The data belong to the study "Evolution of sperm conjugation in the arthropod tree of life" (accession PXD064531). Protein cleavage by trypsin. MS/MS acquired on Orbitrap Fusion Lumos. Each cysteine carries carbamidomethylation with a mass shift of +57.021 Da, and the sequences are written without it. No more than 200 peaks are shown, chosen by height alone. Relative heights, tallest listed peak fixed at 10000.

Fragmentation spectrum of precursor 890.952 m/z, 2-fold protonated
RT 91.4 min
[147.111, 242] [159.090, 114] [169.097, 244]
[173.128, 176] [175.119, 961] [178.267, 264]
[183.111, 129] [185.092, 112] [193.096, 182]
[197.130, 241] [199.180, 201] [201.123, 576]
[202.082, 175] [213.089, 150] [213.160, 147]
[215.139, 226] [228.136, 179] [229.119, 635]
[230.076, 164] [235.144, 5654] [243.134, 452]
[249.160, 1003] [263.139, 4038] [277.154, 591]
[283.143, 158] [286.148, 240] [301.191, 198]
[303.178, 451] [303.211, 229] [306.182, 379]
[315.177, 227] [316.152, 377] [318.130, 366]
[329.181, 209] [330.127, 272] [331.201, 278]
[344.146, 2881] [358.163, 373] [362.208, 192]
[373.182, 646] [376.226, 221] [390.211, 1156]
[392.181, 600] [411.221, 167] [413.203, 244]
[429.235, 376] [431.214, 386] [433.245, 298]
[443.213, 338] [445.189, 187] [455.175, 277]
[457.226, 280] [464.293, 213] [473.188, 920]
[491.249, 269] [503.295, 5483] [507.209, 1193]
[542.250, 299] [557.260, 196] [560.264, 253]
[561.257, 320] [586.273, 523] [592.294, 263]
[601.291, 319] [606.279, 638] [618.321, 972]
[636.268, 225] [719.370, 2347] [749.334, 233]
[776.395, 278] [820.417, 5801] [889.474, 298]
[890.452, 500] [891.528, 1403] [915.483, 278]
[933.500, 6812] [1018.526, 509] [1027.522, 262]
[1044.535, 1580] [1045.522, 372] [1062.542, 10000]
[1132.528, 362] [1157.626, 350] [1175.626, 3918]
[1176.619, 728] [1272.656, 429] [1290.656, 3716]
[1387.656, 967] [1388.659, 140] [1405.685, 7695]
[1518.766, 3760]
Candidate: VYIDDIELTTEVSGAR
Posterior probability: 99%
Mods: none | Calculated mass: 1779.8891 Da | Matched intensity: 76% | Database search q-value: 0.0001 | Source protein: Beta-glucuronidase (g.39279, A0A1B6FKQ2) | Position in protein: 241-256 | Order not fixed by the main ion series: V1-Y2, I6-E7, E11-V12, G14-A15
Peak identities: 175.12 y1; 197.13 LT-H2O internal; 201.12 ID-CO internal; 215.14 LT internal; 229.12 ID internal; 235.14 a2; 243.13 IE internal; 249.16 YI-CO internal; 263.14 b2; 277.15 YI internal; 286.15 y3-NH3; 303.18 y3; 316.15 EVS internal; 344.15 IDD internal; 358.16 DIE internal; 373.18 y4-NH3; 376.23 b3; 390.21 y4; 392.18 YID internal; 431.21 TTEV internal; 457.23 IDDI internal; 473.19 DDIE internal; 491.25 b4; 507.21 YIDD internal; 601.29 y6-NH3; 606.28 b5; 618.32 y6; 820.42 y8; 915.48 y9-H2O; 933.50 y9; 1044.54 b9-H2O; 1045.52 y10-NH3; 1062.54 b9; 1157.63 y11-H2O; 1175.63 y11; 1272.66 y12-H2O; 1290.66 y12; 1405.69 y13; 1518.77 y14